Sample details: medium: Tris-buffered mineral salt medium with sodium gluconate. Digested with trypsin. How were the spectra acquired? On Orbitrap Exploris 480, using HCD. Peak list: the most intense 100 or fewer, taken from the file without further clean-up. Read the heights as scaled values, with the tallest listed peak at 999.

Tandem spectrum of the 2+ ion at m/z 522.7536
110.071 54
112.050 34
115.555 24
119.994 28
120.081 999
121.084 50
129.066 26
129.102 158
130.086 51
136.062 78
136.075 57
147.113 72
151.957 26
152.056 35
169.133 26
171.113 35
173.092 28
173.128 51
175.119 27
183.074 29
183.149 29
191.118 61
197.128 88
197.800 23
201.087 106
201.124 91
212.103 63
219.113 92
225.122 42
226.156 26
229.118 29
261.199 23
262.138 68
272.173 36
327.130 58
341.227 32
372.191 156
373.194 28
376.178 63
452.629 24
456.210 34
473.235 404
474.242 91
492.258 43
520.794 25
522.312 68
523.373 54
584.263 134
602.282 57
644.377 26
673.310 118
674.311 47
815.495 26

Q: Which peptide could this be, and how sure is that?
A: (pyro)-QLFAEPNDK [99%]

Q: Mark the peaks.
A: F immonium 120.081, F immonium M+1 121.084, y1-H2O 129.102, y1-NH3 130.086, y1 147.113, int AE-CO 173.092, int AE-H2O 183.074, int FA-CO 191.118, a2 197.128, int AE 201.087, int PN 212.103, int FA 219.113, b2 225.122, y2 262.138, int PND 327.130, b3 372.191, b3 M+1 373.194, y3 376.178, y4-NH3 456.210, y4 473.235, y4 M+1 474.242, y5-H2O 584.263, y5 602.282, y6 673.310, y6 M+1 674.311

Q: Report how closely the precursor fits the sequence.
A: +0.3 ppm, based on a calculated m/z of 522.7535.

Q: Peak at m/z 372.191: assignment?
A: The peak at m/z 372.191 comes from b3, that is, the first 3 residues (QLF), charge 1+.

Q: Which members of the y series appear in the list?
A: y1, y2, y3, y4, y5 and y6.

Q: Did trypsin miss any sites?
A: Count: 0.